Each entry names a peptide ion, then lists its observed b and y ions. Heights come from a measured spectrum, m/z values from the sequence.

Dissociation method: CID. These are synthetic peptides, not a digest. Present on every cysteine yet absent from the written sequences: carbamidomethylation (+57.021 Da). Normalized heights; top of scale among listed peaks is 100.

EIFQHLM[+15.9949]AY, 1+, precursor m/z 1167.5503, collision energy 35
(390.202,1) b(3)+
(400.154,1) y(3)+
(513.238,2) y(4)+
(518.261,1) b(4)+
(650.297,29) y(5)+
(655.320,34) b(5)+
(768.404,92) b(6)+
(778.355,7) y(6)+
(915.439,66) b(7)+
(925.424,24) y(7)+
(986.476,100) b(8)+
(1038.508,5) y(8)+

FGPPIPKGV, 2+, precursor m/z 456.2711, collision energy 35
(175.108,1) y(2)+
(205.097,1) b(2)+
(257.173,1) y(5)++
(302.150,2) b(3)+
(303.203,1) y(3)+
(305.700,1) y(6)++
(354.226,100) y(7)++
(369.221,1) b(7)++
(382.737,3) y(8)++
(399.203,1) b(4)+
(400.255,23) y(4)+
(512.287,20) b(5)+
(513.340,6) y(5)+
(609.340,2) b(6)+
(610.392,9) y(6)+
(707.445,3) y(7)+
(737.434,1) b(7)+
(764.466,1) y(8)+
(794.456,4) b(8)+

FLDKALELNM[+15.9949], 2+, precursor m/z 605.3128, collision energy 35
(261.160,11) b(2)+
(280.096,51) y(2)+
(288.163,1) b(5)++
(376.187,18) b(3)+
(393.180,57) y(3)+
(417.723,1) y(7)++
(475.237,2) y(8)++
(504.282,41) b(4)+
(522.223,57) y(4)+
(531.779,5) y(9)++
(575.319,12) b(5)+
(635.307,12) y(5)+
(688.403,100) b(6)+
(706.344,11) y(6)+
(817.445,92) b(7)+
(834.439,5) y(7)+
(930.529,82) b(8)+
(949.466,36) y(8)+
(1044.572,39) b(9)+
(1062.550,1) y(9)+

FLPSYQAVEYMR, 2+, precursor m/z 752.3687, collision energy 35
(261.160,1) b(2)+
(306.159,1) y(2)+
(358.213,1) b(3)+
(445.245,1) b(4)+
(469.223,2) y(3)+
(530.250,1) y(8)++
(598.265,3) y(4)+
(608.308,1) b(5)+
(622.292,100) y(10)++
(678.834,2) y(11)++
(697.334,3) y(5)+
(736.366,2) b(6)+
(768.371,2) y(6)+
(807.404,1) b(7)+
(896.429,2) y(7)+
(906.472,2) b(8)+
(1035.515,2) b(9)+
(1059.493,2) y(8)+
(1146.525,1) y(9)+
(1198.578,1) b(10)+
(1243.578,8) y(10)+
(1329.618,2) b(11)+
(1356.662,1) y(11)+

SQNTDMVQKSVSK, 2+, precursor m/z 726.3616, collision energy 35
(216.098,20) b(2)+
(234.145,24) y(2)+
(330.141,5) b(3)+
(333.213,7) y(3)+
(420.245,38) y(4)+
(431.188,7) b(4)+
(511.271,8) y(9)++
(516.743,1) b(9)++
(546.215,24) b(5)+
(548.340,39) y(5)+
(561.795,9) y(10)++
(618.816,100) y(11)++
(653.309,5) b(12)++
(676.399,51) y(6)+
(677.256,22) b(6)+
(682.846,12) y(12)++
(775.467,39) y(7)+
(776.324,30) b(7)+
(904.383,11) b(8)+
(906.508,79) y(8)+
(1021.535,55) y(9)+
(1032.478,6) b(9)+
(1119.510,13) b(10)+
(1122.582,46) y(10)+
(1218.578,54) b(11)+
(1236.625,59) y(11)+
(1305.610,19) b(12)+

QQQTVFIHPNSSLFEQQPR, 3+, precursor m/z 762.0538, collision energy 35
(257.124,3) b(2)+
(272.172,4) y(2)+
(329.169,2) y(5)++
(385.183,4) b(3)+
(400.230,5) y(3)+
(402.704,2) y(6)++
(459.246,1) y(7)++
(486.231,3) b(4)+
(528.289,10) y(4)+
(540.285,4) b(9)++
(546.278,2) y(9)++
(585.299,4) b(5)+
(597.307,7) b(10)++
(603.299,2) y(10)++
(651.826,33) y(11)++
(657.331,17) y(5)+
(684.339,2) b(12)++
(720.355,24) y(12)++
(732.367,11) b(6)+
(740.881,15) b(13)++
(776.897,4) y(13)++
(804.400,17) y(6)+
(814.415,1) b(14)++
(845.452,2) b(7)+
(850.431,100) y(14)++
(878.936,3) b(15)++
(899.965,27) y(15)++
(917.484,6) y(7)+
(942.966,4) b(16)++
(950.489,22) y(16)++
(982.510,4) b(8)+
(1004.516,6) y(8)+
(1006.995,10) b(17)++
(1014.518,16) y(17)++
(1055.521,4) b(18)++
(1078.548,2) y(18)++
(1079.563,3) b(9)+
(1091.548,4) y(9)+
(1193.606,5) b(10)+
(1205.591,2) y(10)+
(1280.638,4) b(11)+
(1302.644,11) y(11)+
(1367.670,1) b(12)+
(1439.703,1) y(12)+

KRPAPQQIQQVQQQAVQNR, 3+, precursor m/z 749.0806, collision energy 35
(209.114,1) y(3)++
(227.150,1) b(4)++
(285.203,16) b(2)+
(289.162,10) y(2)+
(294.167,1) y(5)++
(339.706,6) b(6)++
(358.196,2) y(6)++
(382.256,3) b(3)+
(403.735,7) b(7)++
(417.220,63) y(3)+
(422.225,2) y(7)++
(453.293,16) b(4)+
(460.277,17) b(8)++
(486.254,5) y(8)++
(516.289,69) y(4)+
(524.307,22) b(9)++
(535.789,3) y(9)++
(550.346,3) b(5)+
(587.326,75) y(5)+
(588.336,60) b(10)++
(599.818,3) y(10)++
(637.870,98) b(11)++
(678.405,15) b(6)+
(701.899,66) b(12)++
(715.385,64) y(6)+
(720.389,5) y(12)++
(765.929,20) b(13)++
(784.419,2) y(13)++
(806.463,18) b(7)+
(829.958,61) b(14)++
(843.443,72) y(7)+
(865.476,52) b(15)++
(896.974,21) y(15)++
(915.011,95) b(16)++
(919.547,28) b(8)+
(932.493,1) y(16)++
(971.502,100) y(8)+
(979.040,34) b(17)++
(981.019,43) y(17)++
(1036.061,16) b(18)++
(1047.606,21) b(9)+
(1059.070,19) y(18)++
(1070.570,42) y(9)+
(1175.664,9) b(10)+
(1198.629,25) y(10)+
(1274.733,14) b(11)+
(1326.687,15) y(11)+
(1402.791,3) b(12)+
(1439.771,2) y(12)+
(1530.850,1) b(13)+
(1567.830,1) y(13)+

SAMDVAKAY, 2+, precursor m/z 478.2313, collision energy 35
(159.076,11) b(2)+
(182.081,52) y(1)+
(253.118,32) y(2)+
(276.163,2) y(5)++
(290.117,10) b(3)+
(333.676,1) y(6)++
(352.176,2) b(7)++
(381.213,30) y(3)+
(387.694,24) b(8)++
(399.197,100) y(7)++
(405.144,20) b(4)+
(434.715,7) y(8)++
(452.250,84) y(4)+
(504.212,46) b(5)+
(551.319,29) y(5)+
(575.249,29) b(6)+
(666.346,63) y(6)+
(703.344,33) b(7)+
(774.381,71) b(8)+
(797.386,57) y(7)+
(868.423,1) y(8)+

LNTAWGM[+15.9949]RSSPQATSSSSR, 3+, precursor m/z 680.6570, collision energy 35
(228.134,5) b(2)+
(262.127,1) y(5)++
(262.151,1) y(2)+
(312.651,2) y(6)++
(329.182,5) b(3)+
(348.170,1) y(7)++
(349.183,2) y(3)+
(400.219,4) b(4)+
(412.199,1) y(8)++
(436.215,5) y(4)+
(460.725,58) y(9)++
(504.241,4) y(10)++
(517.248,2) b(9)++
(523.247,10) y(5)+
(547.757,6) y(11)++
(560.764,9) b(10)++
(586.298,9) b(5)+
(609.290,2) b(11)++
(624.295,19) y(6)+
(625.808,11) y(12)++
(643.320,3) b(6)+
(673.320,3) b(12)++
(695.332,21) y(7)+
(708.838,9) b(13)++
(727.836,74) y(14)++
(759.362,5) b(14)++
(790.355,3) b(7)+
(802.878,1) b(15)++
(823.390,6) y(8)+
(846.394,2) b(16)++
(856.394,40) y(16)++
(889.910,2) b(17)++
(906.918,100) y(17)++
(920.443,26) y(9)+
(933.426,1) b(18)++
(946.456,3) b(8)+
(1007.475,3) y(10)+
(1033.488,2) b(9)+
(1094.507,1) y(11)+
(1120.520,19) b(10)+
(1217.573,1) b(11)+
(1250.608,1) y(12)+
(1345.632,1) b(12)+

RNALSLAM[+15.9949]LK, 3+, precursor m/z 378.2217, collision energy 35
(136.079,1) b(2)++
(147.113,5) y(1)+
(204.120,1) y(3)++
(228.140,30) b(4)++
(239.638,6) y(4)++
(260.197,4) y(2)+
(271.656,37) b(5)++
(296.180,33) y(5)++
(328.198,25) b(6)++
(339.696,47) y(6)++
(342.188,59) b(3)+
(363.716,12) b(7)++
(396.238,2) y(7)++
(407.232,13) y(3)+
(431.757,1) y(8)++
(437.234,6) b(8)++
(455.272,39) b(4)+
(478.269,100) y(4)+
(488.778,2) y(9)++
(493.776,4) b(9)++
(542.305,25) b(5)+
(591.353,25) y(5)+
(655.389,3) b(6)+
(678.385,60) y(6)+
(726.426,1) b(7)+
(791.470,1) y(7)+
(873.461,1) b(8)+